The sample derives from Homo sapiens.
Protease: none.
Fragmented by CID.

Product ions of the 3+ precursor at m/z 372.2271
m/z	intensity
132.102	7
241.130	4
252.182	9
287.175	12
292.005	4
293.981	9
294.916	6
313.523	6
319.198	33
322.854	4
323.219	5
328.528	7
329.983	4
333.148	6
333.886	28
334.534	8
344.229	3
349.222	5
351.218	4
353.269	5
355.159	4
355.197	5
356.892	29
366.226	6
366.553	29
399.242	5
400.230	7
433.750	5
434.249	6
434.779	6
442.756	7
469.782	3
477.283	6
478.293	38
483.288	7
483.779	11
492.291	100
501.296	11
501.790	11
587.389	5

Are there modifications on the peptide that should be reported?
No, none.

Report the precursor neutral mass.
First m/z − 1.00728, then × 3: 1113.659 Da.

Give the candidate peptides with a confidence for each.
1) DRKQLRSVL [confident]

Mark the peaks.
492.291 = b_8²⁺, 366.553 = p-NH3³⁺, 333.886 = y_8³⁺, 483.779 = b_8-NH3²⁺, 442.756 = b_7²⁺, 132.102 = y_1, 400.230 = b_3, 483.288 = b_8-H2O²⁺, 366.226 = p-H2O³⁺, 433.750 = b_7-H2O²⁺, 399.242 = b_6²⁺, 349.222 = y_6-H2O²⁺, 587.389 = y_5